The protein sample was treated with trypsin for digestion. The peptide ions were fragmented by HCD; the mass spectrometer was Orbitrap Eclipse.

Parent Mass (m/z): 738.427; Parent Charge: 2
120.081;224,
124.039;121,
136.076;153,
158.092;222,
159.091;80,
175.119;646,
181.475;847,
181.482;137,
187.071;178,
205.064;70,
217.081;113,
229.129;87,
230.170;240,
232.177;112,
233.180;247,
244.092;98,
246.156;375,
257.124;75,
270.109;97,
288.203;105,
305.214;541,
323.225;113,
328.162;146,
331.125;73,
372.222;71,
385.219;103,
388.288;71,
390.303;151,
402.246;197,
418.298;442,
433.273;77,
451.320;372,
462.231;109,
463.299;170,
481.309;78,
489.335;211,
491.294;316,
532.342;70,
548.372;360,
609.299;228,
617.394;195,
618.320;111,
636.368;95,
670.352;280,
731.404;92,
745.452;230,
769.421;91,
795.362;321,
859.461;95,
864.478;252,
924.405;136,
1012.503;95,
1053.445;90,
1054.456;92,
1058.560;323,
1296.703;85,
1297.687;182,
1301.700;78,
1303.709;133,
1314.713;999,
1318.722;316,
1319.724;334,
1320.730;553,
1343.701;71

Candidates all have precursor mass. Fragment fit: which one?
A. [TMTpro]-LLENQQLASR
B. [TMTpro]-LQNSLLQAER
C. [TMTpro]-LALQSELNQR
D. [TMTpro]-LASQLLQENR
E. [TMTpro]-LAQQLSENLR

Final answer: E, [TMTpro]-LAQQLSENLR. Tally of matched b and y ions: 3 for A, 3 for B, 4 for C, 4 for D and 11 for E.

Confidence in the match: 0.99
Ions assigned: 175.119 (y1), 288.203 (y2), 402.246 (y3), 618.320 (y5), 731.404 (y6), 859.461 (y7), 1058.560 (y9), 418.298 (b1), 489.335 (b2), 617.394 (b3), 745.452 (b4), 158.092 (y1-NH3), 385.219 (y3-NH3), 390.303 (a1), 328.162 (int(AQQ)), 331.125 (int(SEN)), 305.214 (cleaved tag)